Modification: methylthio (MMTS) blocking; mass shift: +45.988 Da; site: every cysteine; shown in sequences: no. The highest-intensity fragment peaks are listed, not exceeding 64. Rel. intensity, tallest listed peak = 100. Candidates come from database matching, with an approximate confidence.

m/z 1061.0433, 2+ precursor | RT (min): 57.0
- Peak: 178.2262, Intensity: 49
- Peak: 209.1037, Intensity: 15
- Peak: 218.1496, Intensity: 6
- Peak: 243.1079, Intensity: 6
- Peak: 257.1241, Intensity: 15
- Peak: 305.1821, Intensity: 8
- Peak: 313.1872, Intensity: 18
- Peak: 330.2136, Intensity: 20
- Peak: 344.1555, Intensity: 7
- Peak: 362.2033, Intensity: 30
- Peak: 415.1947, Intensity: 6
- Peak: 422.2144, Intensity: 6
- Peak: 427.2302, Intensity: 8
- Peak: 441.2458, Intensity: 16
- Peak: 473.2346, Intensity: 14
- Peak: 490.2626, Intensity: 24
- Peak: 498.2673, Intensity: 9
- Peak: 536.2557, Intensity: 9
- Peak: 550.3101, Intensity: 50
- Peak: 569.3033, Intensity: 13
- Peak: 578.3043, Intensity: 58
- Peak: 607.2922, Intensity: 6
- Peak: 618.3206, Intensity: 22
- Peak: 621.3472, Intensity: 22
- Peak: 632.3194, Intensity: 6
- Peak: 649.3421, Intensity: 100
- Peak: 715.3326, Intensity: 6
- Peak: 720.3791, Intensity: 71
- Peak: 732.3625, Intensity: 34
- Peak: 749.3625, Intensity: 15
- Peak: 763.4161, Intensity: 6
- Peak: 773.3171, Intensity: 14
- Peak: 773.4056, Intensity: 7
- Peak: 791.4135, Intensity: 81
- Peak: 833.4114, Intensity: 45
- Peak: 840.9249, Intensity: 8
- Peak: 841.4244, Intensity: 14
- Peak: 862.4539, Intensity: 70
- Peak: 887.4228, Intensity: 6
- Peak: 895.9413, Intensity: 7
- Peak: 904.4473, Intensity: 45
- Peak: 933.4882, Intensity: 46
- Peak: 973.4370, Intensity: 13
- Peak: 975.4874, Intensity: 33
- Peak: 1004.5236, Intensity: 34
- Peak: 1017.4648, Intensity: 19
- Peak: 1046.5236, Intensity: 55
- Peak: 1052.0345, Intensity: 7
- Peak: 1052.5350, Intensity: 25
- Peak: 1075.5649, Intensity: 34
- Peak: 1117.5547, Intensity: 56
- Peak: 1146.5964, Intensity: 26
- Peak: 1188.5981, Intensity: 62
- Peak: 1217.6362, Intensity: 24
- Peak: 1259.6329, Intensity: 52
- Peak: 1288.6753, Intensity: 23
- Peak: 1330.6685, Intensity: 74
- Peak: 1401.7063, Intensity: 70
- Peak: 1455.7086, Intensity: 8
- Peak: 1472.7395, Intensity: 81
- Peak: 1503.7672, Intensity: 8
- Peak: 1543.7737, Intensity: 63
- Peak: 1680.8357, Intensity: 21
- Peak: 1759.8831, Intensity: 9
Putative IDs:
#1 LAQQHAAAAAAAAAATNQQGSAK - 99%
PTMs: none
Elemental formula: C87H145N31O31
Share of listed intensity explained: 90%
Bond coverage: 19 of 22
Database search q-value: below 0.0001
Measured neutral mass: 2120.072 Da
What each peak is:
mz,ion
649.3421,b6
791.4135,b8
1472.7395,y17
1330.6685,y15
720.3791,b7
1401.7063,y16
862.4539,b9
1543.7737,y18
1188.5981,y13
578.3043,b5
1117.5547,y12
1046.5236,y11
1259.6329,y14
550.3101,a5
933.4882,b10
833.4114,y8
904.4473,y9
732.3625,y7
1075.5649,b12
1004.5236,b11
975.4874,y10
362.2033,y4
1146.5964,b13
1052.5350,prec-NH3²⁺
490.2626,y5
1217.6362,b14
1288.6753,b15
621.3472,a6
618.3206,y6
1680.8357,y19
313.1872,b3
441.2458,b4
209.1037,internal-HA
257.1241,internal-QQ
473.2346,y5-NH3
841.4244,y19²⁺ 13C
1759.8831,b19
1503.7672,b17
1455.7086,y17-NH3
305.1821,y3
840.9249,y19²⁺
895.9413,y20-H2O²⁺
1052.0345,prec-H2O²⁺
344.1555,internal-TNQ
773.4056,b8-H2O
715.3326,y7-NH3
243.1079,internal-NQ
763.4161,a8
632.3194,b6-NH3
887.4228,y9-NH3
415.1947,internal-ATNQ
218.1496,y2

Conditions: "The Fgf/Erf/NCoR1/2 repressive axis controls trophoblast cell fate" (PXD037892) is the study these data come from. The sample was taken from Mus musculus. Recorded for this sample: strain: TSGFP trophoblast stem cell line; material: trophoblast stem cells; genotype: Tbl1x-3xFlag overexpression; treatment: PD0325901; dose: 3 µM; extract: anti-FLAG co-immunoprecipitation of nuclear extract, on-bead digest; method: Orbitrap Fusion Lumos. The protein sample was treated with trypsin for digestion. Frag. method: HCD.